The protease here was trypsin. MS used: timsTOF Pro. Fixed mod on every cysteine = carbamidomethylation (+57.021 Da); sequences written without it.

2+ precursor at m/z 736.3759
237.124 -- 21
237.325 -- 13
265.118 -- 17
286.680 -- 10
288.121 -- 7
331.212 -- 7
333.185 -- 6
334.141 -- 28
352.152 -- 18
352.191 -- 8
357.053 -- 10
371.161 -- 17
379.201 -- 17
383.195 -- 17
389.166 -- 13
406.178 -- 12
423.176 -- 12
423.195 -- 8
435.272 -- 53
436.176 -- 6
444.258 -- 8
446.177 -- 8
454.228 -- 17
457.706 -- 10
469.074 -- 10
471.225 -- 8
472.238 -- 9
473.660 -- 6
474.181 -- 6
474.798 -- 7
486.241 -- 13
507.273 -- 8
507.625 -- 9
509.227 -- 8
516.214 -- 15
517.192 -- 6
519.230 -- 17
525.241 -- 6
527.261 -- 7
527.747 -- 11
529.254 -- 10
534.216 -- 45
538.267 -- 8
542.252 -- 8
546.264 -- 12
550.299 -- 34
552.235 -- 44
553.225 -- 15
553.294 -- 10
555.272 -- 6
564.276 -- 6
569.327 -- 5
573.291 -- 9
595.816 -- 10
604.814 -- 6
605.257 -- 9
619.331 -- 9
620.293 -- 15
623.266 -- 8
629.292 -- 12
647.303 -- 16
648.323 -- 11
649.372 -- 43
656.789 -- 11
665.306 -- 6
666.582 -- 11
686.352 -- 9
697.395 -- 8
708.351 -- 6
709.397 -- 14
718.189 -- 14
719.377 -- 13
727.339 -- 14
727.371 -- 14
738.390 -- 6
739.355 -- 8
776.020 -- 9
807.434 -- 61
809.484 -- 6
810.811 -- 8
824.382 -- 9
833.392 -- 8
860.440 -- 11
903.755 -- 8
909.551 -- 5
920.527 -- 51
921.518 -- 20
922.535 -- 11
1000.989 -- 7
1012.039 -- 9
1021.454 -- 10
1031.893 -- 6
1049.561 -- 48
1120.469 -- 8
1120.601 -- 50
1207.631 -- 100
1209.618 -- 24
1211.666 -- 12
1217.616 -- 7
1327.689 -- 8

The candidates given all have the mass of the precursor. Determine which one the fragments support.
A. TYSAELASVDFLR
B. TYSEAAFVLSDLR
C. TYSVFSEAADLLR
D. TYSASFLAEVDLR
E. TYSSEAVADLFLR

Choice A (TYSAELASVDFLR).

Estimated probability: 0.99
Identified fragments: 435.272 -> y3 | 550.299 -> y4 | 649.372 -> y5 | 807.434 -> y7 | 920.527 -> y8 | 1049.561 -> y9 | 1120.601 -> y10 | 1207.631 -> y11 | 265.118 -> b2 | 352.152 -> b3 | 423.195 -> b4 | 552.235 -> b5 | 665.306 -> b6 | 719.377 -> y6-17 | 595.816 -> y11-17^2 | 334.141 -> b3-18 | 534.216 -> b5-18 | 647.303 -> b6-18 | 237.124 -> a2 | 727.371 -> precursor-18^2 | 288.121 -> SAE internal